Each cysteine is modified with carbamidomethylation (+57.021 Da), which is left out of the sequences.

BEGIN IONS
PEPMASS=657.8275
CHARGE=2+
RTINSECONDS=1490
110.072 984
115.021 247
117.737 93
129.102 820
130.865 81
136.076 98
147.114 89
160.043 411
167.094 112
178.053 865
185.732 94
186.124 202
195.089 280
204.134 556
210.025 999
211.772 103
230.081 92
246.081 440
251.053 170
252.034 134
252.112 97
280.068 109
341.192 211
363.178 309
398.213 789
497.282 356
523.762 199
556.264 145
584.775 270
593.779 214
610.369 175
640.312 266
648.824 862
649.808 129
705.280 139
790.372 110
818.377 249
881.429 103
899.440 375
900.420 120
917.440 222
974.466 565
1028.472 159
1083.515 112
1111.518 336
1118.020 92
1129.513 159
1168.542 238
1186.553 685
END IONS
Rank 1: KGTECEIVGHGK, 99%
Molecular formula: C54H91N17O19S | Calculated monoisotopic mass: 1313.6398 Da | Matched intensity: 65% | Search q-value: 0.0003 | Measured neutral mass: 1313.640 Da | Residues whose order the peaks leave open: C5-E6
Peaks accounted for:
mz,ion
147.114,y(1)
204.134,y(2)
341.192,y(3)
398.213,y(4)
497.282,y(5)
610.369,y(6)
899.440,y(8)
1028.472,y(9)
1186.553,y(11)
593.779,y(11)^2
186.124,b(2)
705.280,b(6)
818.377,b(7)
917.440,b(8)
974.466,b(9)
1111.518,b(10)
556.264,b(10)^2
1168.542,b(11)
584.775,b(11)^2
129.102,y(1)-H2O
881.429,y(8)-H2O
900.420,b(8)-NH3
790.372,a(7)
648.824,parent-H2O^2
167.094,int. GH-CO
195.089,int. GH
252.112,int. GHG
110.072,imm H

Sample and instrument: Protein digestion was performed with trypsin. Spectra were acquired by HCD fragmentation; the instrument was Q Exactive.